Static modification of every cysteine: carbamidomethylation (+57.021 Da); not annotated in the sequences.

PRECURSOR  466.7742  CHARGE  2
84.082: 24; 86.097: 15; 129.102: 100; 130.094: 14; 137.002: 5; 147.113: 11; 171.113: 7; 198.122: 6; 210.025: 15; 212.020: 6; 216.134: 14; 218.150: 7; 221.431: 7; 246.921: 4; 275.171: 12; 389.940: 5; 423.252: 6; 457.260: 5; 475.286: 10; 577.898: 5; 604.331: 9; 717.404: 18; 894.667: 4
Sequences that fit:
  SKLESLGAK	99%
Mods: none
Formula: C40H73N11O14
Explained intensity: 67%
Backbone bonds with an ion: 6 of 8
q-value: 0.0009
Protein match: DNA ligase (ligA, Q04KH2)
Organism: Streptococcus pneumoniae
Residues the ladder does not order: S1-K2, S5-L6
Annotated peaks: imm K-17 (84.08) | imm L/I (86.10) | y1-18 (129.10) | y1 (147.11) | b2-18 (198.12) | b2 (216.13) | y2 (218.15) | y3 (275.17) | y5 (475.29) | y6 (604.33)

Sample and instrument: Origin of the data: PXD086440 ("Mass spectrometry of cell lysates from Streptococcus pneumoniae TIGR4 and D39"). Species in the dataset: Streptococcus pneumoniae TIGR4 and Streptococcus pneumoniae D39. The sample: strain: D39; genotype: wild type; material: cell lysate; extract: size-exclusion fractions 4-5, >10 kDa, SDS-PAGE band. Digestion enzyme: trypsin. The instrument used was Q Exactive HF.